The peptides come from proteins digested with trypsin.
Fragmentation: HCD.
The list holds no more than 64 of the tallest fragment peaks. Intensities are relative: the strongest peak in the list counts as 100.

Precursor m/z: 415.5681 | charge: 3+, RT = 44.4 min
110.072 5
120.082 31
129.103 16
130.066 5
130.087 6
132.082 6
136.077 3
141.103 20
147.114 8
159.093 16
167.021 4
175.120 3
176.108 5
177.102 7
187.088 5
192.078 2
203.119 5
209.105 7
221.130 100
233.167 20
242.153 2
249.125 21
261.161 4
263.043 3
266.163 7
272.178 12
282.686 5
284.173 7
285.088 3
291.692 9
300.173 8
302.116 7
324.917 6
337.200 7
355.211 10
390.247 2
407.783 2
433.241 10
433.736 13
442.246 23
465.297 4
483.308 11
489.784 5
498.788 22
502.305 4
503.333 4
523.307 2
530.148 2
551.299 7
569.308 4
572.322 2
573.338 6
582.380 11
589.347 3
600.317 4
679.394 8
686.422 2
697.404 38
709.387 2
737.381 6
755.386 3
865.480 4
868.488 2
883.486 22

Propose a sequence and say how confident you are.
* TFIWDVKAHK - 0.99

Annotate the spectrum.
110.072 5 Imm-H
120.082 31 Imm-F
129.103 16 y1-H2O
130.066 5 unassigned
130.087 6 y1-NH3
132.082 6 unassigned
136.077 3 unassigned
141.103 20 unassigned
147.114 8 y1
159.093 16 Imm-W
167.021 4 unassigned
175.120 3 unassigned
176.108 5 unassigned
177.102 7 unassigned
187.088 5 unassigned
192.078 2 unassigned
203.119 5 unassigned
209.105 7 int(AH)
221.130 100 a2
233.167 20 int(FI-CO)
242.153 2 unassigned
249.125 21 b2
261.161 4 int(FI)
263.043 3 unassigned
266.163 7 y2-H2O
272.178 12 int(IW-CO)
282.686 5 unassigned
284.173 7 y2
285.088 3 unassigned
291.692 9 y5++
300.173 8 int(IW)
302.116 7 int(WD)
324.917 6 unassigned
337.200 7 y3-H2O
355.211 10 y3
390.247 2 unassigned
407.783 2 unassigned
433.241 10 y7-H2O++
433.736 13 y7-NH3++
442.246 23 y7++
465.297 4 y4-H2O
483.308 11 y4
489.784 5 y8-H2O++
498.788 22 y8++
502.305 4 unassigned
503.333 4 unassigned
523.307 2 unassigned
530.148 2 unassigned
551.299 7 unassigned
569.308 4 unassigned
572.322 2 y9++
573.338 6 unassigned
582.380 11 y5
589.347 3 unassigned
600.317 4 unassigned
679.394 8 y6-H2O
686.422 2 unassigned
697.404 38 y6
709.387 2 unassigned
737.381 6 unassigned
755.386 3 unassigned
865.480 4 y7-H2O
868.488 2 unassigned
883.486 22 y7

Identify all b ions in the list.
b2.